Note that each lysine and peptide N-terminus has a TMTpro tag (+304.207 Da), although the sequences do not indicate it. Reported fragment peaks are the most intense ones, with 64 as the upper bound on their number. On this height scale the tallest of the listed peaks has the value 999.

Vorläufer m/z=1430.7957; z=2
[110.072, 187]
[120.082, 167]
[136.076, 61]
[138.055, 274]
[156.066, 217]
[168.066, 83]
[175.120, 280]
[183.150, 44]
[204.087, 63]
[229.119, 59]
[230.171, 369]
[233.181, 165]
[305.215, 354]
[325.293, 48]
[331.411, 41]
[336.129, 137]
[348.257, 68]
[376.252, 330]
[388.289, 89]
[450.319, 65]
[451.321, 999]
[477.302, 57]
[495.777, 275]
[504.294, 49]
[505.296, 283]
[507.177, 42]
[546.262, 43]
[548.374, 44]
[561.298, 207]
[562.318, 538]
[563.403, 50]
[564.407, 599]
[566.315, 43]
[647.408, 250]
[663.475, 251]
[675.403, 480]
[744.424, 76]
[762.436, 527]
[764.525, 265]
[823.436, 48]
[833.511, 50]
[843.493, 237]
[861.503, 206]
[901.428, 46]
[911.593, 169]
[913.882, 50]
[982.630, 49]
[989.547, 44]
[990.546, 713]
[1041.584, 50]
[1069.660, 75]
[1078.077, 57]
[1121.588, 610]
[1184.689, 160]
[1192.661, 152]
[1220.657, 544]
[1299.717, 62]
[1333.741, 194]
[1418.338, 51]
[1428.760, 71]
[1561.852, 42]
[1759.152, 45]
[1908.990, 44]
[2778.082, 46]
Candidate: AEGISVEMVIVEDDSAFTVLK [0.90]
Formula: C115[13C]14H212N24[15N]4O41S | Calculated monoisotopic mass: 2859.5437 Da | Explained intensity: 72% | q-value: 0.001 | Taxon: Mus musculus | Observed mass: 2859.577 Da
Assignments: 120.082 -> F immonium, 229.119 -> VE internal, 305.215 -> intact tag, 348.257 -> a1+, 376.252 -> b1+, 451.321 -> y1+, 477.302 -> a2+, 505.296 -> b2+, 562.318 -> b3+, 564.407 -> y2+, 647.408 -> a4+, 663.475 -> y3+, 675.403 -> b4+, 744.424 -> b5-H2O+, 762.436 -> b5+, 764.525 -> y4+, 833.511 -> a6+, 843.493 -> b6-H2O+, 861.503 -> b6+, 911.593 -> y5+, 982.630 -> y6+, 990.546 -> b7+, 1069.660 -> y7+, 1121.588 -> b8+, 1184.689 -> y8+, 1192.661 -> a9+, 1220.657 -> b9+, 1299.717 -> y9+, 1333.741 -> b10+, 1428.760 -> y10+, 1561.852 -> b12+

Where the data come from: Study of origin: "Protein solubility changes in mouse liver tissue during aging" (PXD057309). The biological material was derived from Mus musculus. The study examines how protein solubility changes in mouse liver with age, profiling soluble and insoluble (insolubilome) protein fractions. Liver tissue fractions from mice of different ages were TMT 18-plex labelled, pooled and fractionated, so each run holds all conditions. Sample conditions: run type: fraction series; material: liver; fraction: 40. Digestion of the proteins employed trypsin. How were the spectra acquired? On Orbitrap Exploris 480, using HCD.